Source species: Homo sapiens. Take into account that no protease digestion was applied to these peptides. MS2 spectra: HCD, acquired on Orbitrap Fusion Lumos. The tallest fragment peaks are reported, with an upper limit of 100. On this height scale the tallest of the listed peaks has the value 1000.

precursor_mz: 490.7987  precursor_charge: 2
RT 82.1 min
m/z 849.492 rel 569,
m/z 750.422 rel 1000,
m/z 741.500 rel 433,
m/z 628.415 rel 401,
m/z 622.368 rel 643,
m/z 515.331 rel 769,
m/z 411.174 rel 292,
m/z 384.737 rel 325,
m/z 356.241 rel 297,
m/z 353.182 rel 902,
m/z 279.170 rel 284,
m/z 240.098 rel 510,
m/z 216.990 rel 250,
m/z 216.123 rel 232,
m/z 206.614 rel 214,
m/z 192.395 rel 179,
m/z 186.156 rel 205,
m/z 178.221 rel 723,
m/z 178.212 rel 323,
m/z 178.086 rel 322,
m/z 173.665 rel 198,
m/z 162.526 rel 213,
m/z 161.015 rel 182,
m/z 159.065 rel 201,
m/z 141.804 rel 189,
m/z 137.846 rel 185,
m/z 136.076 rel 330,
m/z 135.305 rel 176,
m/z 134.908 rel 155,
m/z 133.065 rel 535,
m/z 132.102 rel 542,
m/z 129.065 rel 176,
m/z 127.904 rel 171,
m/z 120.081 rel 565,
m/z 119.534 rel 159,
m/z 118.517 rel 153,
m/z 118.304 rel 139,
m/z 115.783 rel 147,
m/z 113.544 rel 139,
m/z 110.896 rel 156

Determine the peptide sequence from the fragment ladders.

Precursor (2+) at m/z 490.7987: neutral mass 979.583 Da.

y series, reading in from the C-terminus, initial value water plus a proton (19.018):
y1 132.102: +113.084 = L/I
y 515.331: +383.229 = a gap, not read here
y 628.415: +113.084 = L/I
y 741.500: +113.085 = L/I
Remainder from the last y ion to MH+: 239.09 = a gap, not read here

Take a proton (1.007) as the start and read the b series from the N-terminus:
b 240.098: +239.091 = a gap, not read here
b 353.182: +113.084 = L/I
b 622.368: +269.186 = a gap that may be L/I + R (this step gives no order)
b 750.422: +128.054 = Q
b 849.492: +99.070 = V
Step from the last b ion to MH+ less water: 113.09 = L/I

The complement of y 515.331 lies 156.10 from b 622.368: R

These steps get as far as [gap 239.091]LLRQVL, leaving the gaps open. Each L may be isoleucine.

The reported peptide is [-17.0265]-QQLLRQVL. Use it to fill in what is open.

239.091 Da is [-17.0265]-QQ, whose residues add up to 239.091.
The whole peptide comes to 979.581 Da, against 979.583 measured.

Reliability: 0.99
Matched peaks: b_6 (750.422) | b_3 (353.182) | y_4 (515.331) | b_5 (622.368) | b_7 (849.492) | y_1 (132.102) | b_2 (240.098) | y_6 (741.500) | y_5 (628.415)